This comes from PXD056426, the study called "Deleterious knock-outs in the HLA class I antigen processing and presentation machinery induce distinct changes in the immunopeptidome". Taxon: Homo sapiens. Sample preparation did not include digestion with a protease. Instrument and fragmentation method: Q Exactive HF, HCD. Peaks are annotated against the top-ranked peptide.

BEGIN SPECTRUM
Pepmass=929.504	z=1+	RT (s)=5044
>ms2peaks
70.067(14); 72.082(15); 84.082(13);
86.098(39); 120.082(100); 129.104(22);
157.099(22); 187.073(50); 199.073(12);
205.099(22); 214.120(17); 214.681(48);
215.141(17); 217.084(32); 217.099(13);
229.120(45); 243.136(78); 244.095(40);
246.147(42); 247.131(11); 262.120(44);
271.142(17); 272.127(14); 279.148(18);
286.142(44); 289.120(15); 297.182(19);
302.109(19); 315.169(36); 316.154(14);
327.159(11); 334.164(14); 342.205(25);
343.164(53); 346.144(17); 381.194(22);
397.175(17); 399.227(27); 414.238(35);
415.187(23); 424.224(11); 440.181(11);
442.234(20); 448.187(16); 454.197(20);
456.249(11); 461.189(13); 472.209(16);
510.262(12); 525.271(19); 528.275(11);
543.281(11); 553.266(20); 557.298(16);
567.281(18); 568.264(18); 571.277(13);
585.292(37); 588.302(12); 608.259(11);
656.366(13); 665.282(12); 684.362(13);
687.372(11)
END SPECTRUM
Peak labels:
| m/z | ion |
|---|---|
| 72.082 | V immonium |
| 86.098 | L/I immonium |
| 215.141 | a_2 |
| 243.136 | b_2 |
| 244.095 | GEG internal |
| 246.147 | y_2 |
| 271.142 | GVN internal |
| 286.142 | EVG internal |
| 342.205 | b_3 |
| 343.164 | VGEG internal |
| 399.227 | b_4 |
| 415.187 | EVGE internal |
| 510.262 | b_5-H2O |
| 528.275 | b_5 |
| 557.298 | a_6 |
| 567.281 | b_6-H2O |
| 571.277 | y_6-NH3 |
| 585.292 | b_6 |
| 588.302 | y_6 |
| 656.366 | a_7 |
| 684.362 | b_7 |
| 687.372 | y_7 |
Proposed peptide: IEVGEGVNL (0.99)
Modified residues: none; Molecular formula: C40H68N10O15; Explained intensity: 38%; Bond coverage: 6 of 8; Taxon: Homo sapiens; Residues the ladder does not order: I1-E2, N8-L9